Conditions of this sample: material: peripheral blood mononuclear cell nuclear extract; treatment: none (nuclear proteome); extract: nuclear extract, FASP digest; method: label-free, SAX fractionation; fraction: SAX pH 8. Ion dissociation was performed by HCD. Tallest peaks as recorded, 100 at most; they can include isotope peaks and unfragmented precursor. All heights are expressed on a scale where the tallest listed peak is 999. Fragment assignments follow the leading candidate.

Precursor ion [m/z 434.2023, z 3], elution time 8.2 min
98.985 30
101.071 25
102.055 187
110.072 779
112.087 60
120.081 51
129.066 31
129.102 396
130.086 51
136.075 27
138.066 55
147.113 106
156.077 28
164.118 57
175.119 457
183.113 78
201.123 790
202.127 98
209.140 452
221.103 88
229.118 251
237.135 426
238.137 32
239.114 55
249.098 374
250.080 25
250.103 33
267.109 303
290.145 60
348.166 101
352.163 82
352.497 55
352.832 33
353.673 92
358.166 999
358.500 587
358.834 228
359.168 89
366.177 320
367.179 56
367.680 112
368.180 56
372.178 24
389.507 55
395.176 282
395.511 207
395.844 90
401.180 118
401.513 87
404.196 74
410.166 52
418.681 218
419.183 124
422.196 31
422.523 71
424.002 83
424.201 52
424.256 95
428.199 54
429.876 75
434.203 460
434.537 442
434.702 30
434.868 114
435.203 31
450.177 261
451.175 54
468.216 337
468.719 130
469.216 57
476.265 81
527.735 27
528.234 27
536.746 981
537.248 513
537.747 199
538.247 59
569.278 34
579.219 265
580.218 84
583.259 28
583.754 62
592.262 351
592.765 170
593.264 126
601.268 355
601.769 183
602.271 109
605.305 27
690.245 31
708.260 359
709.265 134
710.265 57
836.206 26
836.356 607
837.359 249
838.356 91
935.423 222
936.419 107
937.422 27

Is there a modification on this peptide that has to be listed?
Yes. Modification list: carbamidomethylation on C8.

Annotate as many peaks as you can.
102.055 -> imm. E, 110.072 -> imm. H, 112.087 -> imm. R-NH3, 175.119 -> y1, 201.123 -> a2, 202.127 -> a2 isotope, 209.140 -> internal HV-CO, 229.118 -> b2, 237.135 -> internal HV, 238.137 -> internal HV isotope, 239.114 -> internal EH-CO, 249.098 -> internal EH-H2O, 250.103 -> internal EH-H2O isotope, 267.109 -> internal EH, 290.145 -> y2, 348.166 -> b3-H2O, 358.166 -> y8+++, 358.500 -> y8+++ isotope, 358.834 -> y8+++ 2nd isotope, 359.168 -> y8+++ 3rd isotope, 366.177 -> b3, 367.179 -> b3 isotope, 401.180 -> y9+++, 401.513 -> y9+++ isotope, 410.166 -> y6-NH3++, 418.681 -> y6++, 419.183 -> y6++ isotope, 428.199 -> p-H2O+++, 434.203 -> p+++, 434.537 -> p+++ isotope, 434.868 -> p+++ 2nd isotope, 435.203 -> p+++ 3rd isotope, 450.177 -> y3, 468.216 -> y7++, 468.719 -> y7++ isotope, 469.216 -> y7++ 2nd isotope, 527.735 -> y8-H2O++, 528.234 -> y8-H2O++ isotope, 536.746 -> y8++, 537.248 -> y8++ isotope, 537.747 -> y8++ 2nd isotope, 538.247 -> y8++ 3rd isotope, 579.219 -> y4, 580.218 -> y4 isotope, 592.262 -> y9-H2O++, 592.765 -> y9-H2O++ isotope, 593.264 -> y9-H2O++ 2nd isotope, 601.268 -> y9++, 601.769 -> y9++ isotope, 602.271 -> y9++ 2nd isotope, 690.245 -> y5-H2O, 708.260 -> y5, 709.265 -> y5 isotope, 710.265 -> y5 2nd isotope, 836.356 -> y6, 837.359 -> y6 isotope, 838.356 -> y6 2nd isotope, 935.423 -> y7, 936.419 -> y7 isotope, 937.422 -> y7 2nd isotope

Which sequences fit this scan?
#1 VEHVKEEC(+57.02)DR, confident